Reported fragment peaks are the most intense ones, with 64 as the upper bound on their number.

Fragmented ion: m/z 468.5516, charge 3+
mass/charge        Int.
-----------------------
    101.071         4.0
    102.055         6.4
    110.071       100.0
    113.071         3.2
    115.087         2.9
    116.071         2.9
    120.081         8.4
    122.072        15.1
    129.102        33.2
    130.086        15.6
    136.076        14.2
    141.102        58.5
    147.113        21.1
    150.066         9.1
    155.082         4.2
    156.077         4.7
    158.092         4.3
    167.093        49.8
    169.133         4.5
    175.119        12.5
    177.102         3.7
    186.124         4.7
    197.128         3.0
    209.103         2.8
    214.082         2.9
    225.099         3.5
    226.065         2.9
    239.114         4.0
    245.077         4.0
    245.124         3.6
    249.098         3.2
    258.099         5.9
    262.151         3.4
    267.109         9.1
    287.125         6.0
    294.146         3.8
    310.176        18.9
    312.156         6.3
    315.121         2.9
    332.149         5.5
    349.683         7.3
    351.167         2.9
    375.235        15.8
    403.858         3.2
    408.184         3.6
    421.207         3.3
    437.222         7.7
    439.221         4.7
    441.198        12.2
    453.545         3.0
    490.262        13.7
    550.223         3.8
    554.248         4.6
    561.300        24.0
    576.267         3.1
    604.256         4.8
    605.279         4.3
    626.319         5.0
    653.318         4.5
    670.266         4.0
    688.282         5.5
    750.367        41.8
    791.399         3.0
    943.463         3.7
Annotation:
mz,ion
102.055,imm. E
110.071,imm. H
158.092,y1-17
167.093,a1
175.119,y1
245.124,y2-17
262.151,y2
332.149,b2
349.683,y6^2+
375.235,y3
403.858,y11^3+
490.262,y4
561.300,y5
605.279,y11^2+
688.282,b6-18
943.463,y9
Putative peptide: [+57.0215]-HHEASSHADISR (weak); H[+57.0215]HEASSHADISR (very weak); HH[+57.0215]EASSHADISR (very weak)
Same sequence; the site is what is uncertain.
From protein: Filaggrin (FLG, P20930); Position in protein: 913-924; Protein's organism: Homo sapiens; Neutral mass: 1402.633 Da

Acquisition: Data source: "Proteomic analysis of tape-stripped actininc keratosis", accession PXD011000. Sample species: Homo sapiens. Experimental condition: material: skin stratum corneum (tape strip); clinical group: normal skin. Proteins were proteolysed with trypsin. Note that the data were acquired on Q Exactive with HCD fragmentation.